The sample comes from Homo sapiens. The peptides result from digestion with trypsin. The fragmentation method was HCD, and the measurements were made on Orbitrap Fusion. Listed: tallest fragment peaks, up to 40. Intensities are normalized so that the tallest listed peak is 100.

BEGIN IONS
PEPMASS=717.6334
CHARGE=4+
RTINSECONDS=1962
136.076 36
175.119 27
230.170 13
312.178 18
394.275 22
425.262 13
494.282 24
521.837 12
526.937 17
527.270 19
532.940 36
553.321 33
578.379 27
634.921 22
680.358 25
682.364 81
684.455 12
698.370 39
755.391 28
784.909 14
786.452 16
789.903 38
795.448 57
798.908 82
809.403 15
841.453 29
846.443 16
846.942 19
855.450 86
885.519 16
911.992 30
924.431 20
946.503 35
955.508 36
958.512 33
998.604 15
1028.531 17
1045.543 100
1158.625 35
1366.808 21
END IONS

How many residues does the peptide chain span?
Residue count: 19.

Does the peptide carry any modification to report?
Yes; a TMT 6/10/11-plex tag on the N-terminus and a TMT 6/10/11-plex tag on K7.

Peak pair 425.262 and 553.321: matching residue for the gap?
Taking the difference yields 128.059, in agreement with glutamine (Q), residue mass 128.059.

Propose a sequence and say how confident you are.
[TMT6plex]-TYWEDNK[TMT6plex]NSLISYLEQIHR (0.99)

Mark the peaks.
immonium Y (136.076) | y1+ (175.119) | cleaved tag (230.170) | y2+ (312.178) | y3+ (425.262) | b2+ (494.282) | y4+ (553.321) | b3+ (680.358) | y5+ (682.364) | b7++ (698.370) | b8++ (755.391) | b9-H2O++ (789.903) | y6+ (795.448) | b9++ (798.908) | b4+ (809.403) | y18+++ (846.443) | b10-NH3++ (846.942) | b10++ (855.450) | b11++ (911.992) | b5+ (924.431) | b12-H2O++ (946.503) | b12++ (955.508) | y7+ (958.512) | y8+ (1045.543) | y9+ (1158.625)